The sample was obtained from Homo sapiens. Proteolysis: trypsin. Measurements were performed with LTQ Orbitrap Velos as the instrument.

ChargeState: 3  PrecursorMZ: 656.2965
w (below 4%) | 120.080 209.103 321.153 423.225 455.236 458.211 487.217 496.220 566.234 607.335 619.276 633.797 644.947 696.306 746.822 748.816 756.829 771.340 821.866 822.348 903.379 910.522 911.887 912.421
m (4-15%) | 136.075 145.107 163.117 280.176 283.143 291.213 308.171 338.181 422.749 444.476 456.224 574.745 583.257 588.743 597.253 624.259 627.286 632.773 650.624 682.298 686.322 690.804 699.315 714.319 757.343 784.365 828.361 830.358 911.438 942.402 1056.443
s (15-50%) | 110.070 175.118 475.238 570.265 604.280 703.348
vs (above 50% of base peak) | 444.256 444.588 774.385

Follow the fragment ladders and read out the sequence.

The 3+ precursor at m/z 656.2965 corresponds to a neutral mass of 1965.868 Da.

y ladder as read from the C-terminus, with water plus a proton (19.018) as the base:
y1 175.118: +156.100 = R
y2 338.181: +163.063 = Y
y3 475.238: +137.057 = H
y4 604.280: +129.042 = E
y5 703.348: +99.068 = V
y6 774.385: +71.037 = A
y7 911.438: +137.053 = H
From: last y ion; to: whole peptide (MH+); difference: 1055.44 = an unresolved gap

b series from the N-terminal end, starting value H+ (1.007):
b1 308.171: +307.164 = Y with the terminal +144.10
b2 455.236: +147.065 = F
b3 570.265: +115.029 = D
b4 627.286: +57.021 = G
b5 714.319: +87.033 = S
b6 771.340: +57.021 = G
b7 828.361: +57.021 = G
b8 942.402: +114.041 = N
b9 1056.443: +114.041 = N

So the match is [iTRAQ4plex]-YFDGSGGNNHAVEHYR, and its mass works out to 1965.884 Da.

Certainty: 99%
Ions assigned: 110.070 -> immonium H, 120.080 -> immonium F, 136.075 -> immonium Y, 145.107 -> whole tag, 175.118 -> y(1), 209.103 -> int HA, 280.176 -> a(1), 308.171 -> b(1), 321.153 -> y(2)-NH3, 338.181 -> y(2), 455.236 -> b(2), 456.224 -> y(7)++, 458.211 -> y(3)-NH3, 475.238 -> y(3), 570.265 -> b(3), 588.743 -> b(10)-NH3++, 597.253 -> b(10)++, 604.280 -> y(4), 624.259 -> b(11)-NH3++, 627.286 -> b(4), 632.773 -> b(11)++, 650.624 -> precursor-NH3+++, 686.322 -> y(5)-NH3, 690.804 -> y(13)-NH3++, 696.306 -> b(5)-H2O, 699.315 -> y(13)++, 703.348 -> y(5), 714.319 -> b(5), 746.822 -> b(13)++, 756.829 -> y(14)++, 757.343 -> y(14)++ 13C, 771.340 -> b(6), 774.385 -> y(6), 828.361 -> b(7), 830.358 -> y(15)++, 911.438 -> y(7), 942.402 -> b(8), 1056.443 -> b(9)